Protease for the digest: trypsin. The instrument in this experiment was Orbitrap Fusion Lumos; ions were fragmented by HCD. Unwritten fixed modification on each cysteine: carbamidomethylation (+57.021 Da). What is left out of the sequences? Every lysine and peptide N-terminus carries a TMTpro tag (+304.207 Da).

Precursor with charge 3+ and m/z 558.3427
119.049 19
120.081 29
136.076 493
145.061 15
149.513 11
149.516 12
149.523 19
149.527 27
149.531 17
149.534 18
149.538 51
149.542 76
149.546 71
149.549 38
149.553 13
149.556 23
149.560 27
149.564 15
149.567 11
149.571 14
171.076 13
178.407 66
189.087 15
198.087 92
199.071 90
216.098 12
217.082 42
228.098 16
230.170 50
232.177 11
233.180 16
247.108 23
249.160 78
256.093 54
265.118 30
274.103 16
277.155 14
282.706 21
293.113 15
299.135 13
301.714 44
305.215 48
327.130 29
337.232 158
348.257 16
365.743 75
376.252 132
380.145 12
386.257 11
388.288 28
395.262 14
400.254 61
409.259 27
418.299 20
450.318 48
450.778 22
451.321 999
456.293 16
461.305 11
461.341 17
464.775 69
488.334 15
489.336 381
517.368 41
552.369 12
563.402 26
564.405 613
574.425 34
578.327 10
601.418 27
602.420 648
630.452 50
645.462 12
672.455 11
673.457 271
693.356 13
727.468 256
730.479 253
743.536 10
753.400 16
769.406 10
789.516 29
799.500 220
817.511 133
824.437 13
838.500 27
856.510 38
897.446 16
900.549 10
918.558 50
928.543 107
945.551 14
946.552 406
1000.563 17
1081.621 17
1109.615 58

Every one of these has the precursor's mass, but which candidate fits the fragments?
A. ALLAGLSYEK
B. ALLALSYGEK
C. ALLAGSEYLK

Select C (ALLAGSEYLK).

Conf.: 99%
Interpreted peaks: 136.076 [Y immonium], 145.061 [int. GS], 189.087 [int. SE-CO], 198.087 [int. AGS-H2O], 199.071 [int. SE-H2O], 216.098 [int. AGS], 217.082 [int. SE], 249.160 [int. YL-CO], 256.093 [int. GSE-H2O], 265.118 [int. EY-CO], 274.103 [int. GSE], 277.155 [int. YL], 282.706 [y2^2], 293.113 [int. EY], 305.215 [whole tag], 348.257 [a1], 376.252 [b1], 380.145 [int. SEY], 451.321 [y1], 461.341 [a2], 489.336 [b2], 564.405 [y2], 574.425 [a3], 602.420 [b3], 645.462 [a4], 673.457 [b4], 727.468 [y3], 730.479 [b5], 789.516 [a6], 799.500 [b6-H2O], 817.511 [b6], 838.500 [y4-H2O], 856.510 [y4], 918.558 [a7], 928.543 [b7-H2O], 946.552 [b7], 1000.563 [y6], 1081.621 [a8], 1109.615 [b8]